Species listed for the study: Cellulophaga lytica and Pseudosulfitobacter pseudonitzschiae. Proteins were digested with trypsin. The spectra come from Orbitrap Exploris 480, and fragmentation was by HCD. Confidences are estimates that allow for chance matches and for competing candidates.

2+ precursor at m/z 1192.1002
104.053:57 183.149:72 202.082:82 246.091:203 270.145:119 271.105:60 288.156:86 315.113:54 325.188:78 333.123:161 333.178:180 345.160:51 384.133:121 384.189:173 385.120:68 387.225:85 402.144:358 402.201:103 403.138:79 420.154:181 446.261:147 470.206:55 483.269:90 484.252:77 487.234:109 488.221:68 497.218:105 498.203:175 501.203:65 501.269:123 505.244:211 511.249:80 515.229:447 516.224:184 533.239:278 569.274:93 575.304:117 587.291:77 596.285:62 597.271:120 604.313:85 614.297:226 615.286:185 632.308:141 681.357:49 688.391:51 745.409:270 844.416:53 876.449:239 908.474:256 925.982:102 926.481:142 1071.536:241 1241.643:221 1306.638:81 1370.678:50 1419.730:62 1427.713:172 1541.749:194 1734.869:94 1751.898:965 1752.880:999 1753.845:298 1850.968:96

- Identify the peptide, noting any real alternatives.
  1. MNSSIVPINGEGLYYGLEIGEK - 99%

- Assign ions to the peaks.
  1751.898  y16
515.229  b5-H2O
402.144  b4-H2O
533.239  b5
745.409  y7
908.474  y8
1071.536  y9
876.449  y16^2+
614.297  b6-H2O
1241.643  y11
505.244  a5
246.091  b2
1541.749  y14
615.286  b6-NH3
420.154  b4
333.178  y3
1427.713  y13
333.123  b3
446.261  y4
926.481  y17^2+ iso1
632.308  b6
270.145  int SSI-H2O
575.304  y5
402.201  int NSSI
925.982  y17^2+
1850.968  y17
1734.869  y16-NH3
288.156  int SSI
387.225  int SSIV
604.313  a6
202.082  int NS
511.249  int PINGE
325.188  int PIN
104.053  imm. M
315.113  b3-H2O
688.391  y6
1370.678  y12

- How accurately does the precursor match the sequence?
  With a calculated m/z of 1192.0961, the error comes to +3.4 ppm.

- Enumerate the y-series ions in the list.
  y3, y4, y5, y6, y7, y8, y9, y11, y12, y13, y14, y16 and y17.

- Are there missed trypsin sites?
  No, none.